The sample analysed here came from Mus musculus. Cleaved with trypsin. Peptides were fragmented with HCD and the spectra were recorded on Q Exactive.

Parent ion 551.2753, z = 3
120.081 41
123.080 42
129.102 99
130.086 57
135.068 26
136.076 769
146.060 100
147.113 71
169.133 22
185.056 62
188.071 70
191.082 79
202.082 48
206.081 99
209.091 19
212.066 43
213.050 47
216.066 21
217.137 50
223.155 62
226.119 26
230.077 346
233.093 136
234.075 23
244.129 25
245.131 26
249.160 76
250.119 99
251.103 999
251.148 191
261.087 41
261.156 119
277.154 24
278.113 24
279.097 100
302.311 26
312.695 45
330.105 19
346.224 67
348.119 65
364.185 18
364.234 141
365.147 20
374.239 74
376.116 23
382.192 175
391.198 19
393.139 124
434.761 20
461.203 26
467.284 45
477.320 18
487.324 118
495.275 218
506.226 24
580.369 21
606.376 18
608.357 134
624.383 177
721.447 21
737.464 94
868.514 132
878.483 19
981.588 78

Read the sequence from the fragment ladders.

Precursor m/z = 551.2753, charge = 3+, neutral mass = 1650.804 Da.

y fragments, read from the C-terminus, starting with one water and one proton (19.018):
y1 147.113: +128.095 = K
y2 261.156: +114.043 = N
y3 374.239: +113.083 = L/I
y4 487.324: +113.085 = L/I
y5 624.383: +137.059 = H
y6 737.464: +113.081 = L/I
y7 868.514: +131.050 = M
y8 981.588: +113.074 = L/I
Between the last y ion and the whole peptide (MH+): 670.22 = unidentified residues

What the steps support is <gap 670.22>LMLHLLNK; they leave the rest open. Each L may be isoleucine.

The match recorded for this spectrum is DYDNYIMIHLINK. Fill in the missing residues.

DYDNY accounts for the 670.22 gap (calc. 670.223).
The peptide's calculated mass is 1650.808 Da.

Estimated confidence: 0.99
Ions assigned:
* 147.113 = y1
* 261.156 = y2
* 374.239 = y3
* 487.324 = y4
* 624.383 = y5
* 312.695 = y5(2+)
* 737.464 = y6
* 868.514 = y7
* 434.761 = y7(2+)
* 981.588 = y8
* 279.097 = b2
* 129.102 = y1-H2O
* 130.086 = y1-NH3
* 244.129 = y2-NH3
* 261.087 = b2-H2O
* 376.116 = b3-H2O
* 251.103 = a2
* 202.082 = DN-CO internal
* 217.137 = IM-CO internal
* 230.077 = DN internal
* 245.131 = IM internal
* 249.160 = YI-CO internal
* 250.119 = NY-CO internal
* 277.154 = YI internal
* 278.113 = NY internal
* 364.234 = IHL internal
* 382.192 = MIH internal
* 391.198 = NYI internal
* 393.139 = YDN internal
* 477.320 = IHLI internal
* 495.275 = IMIH internal
* 506.226 = DNYI internal
* 136.076 = immonium Y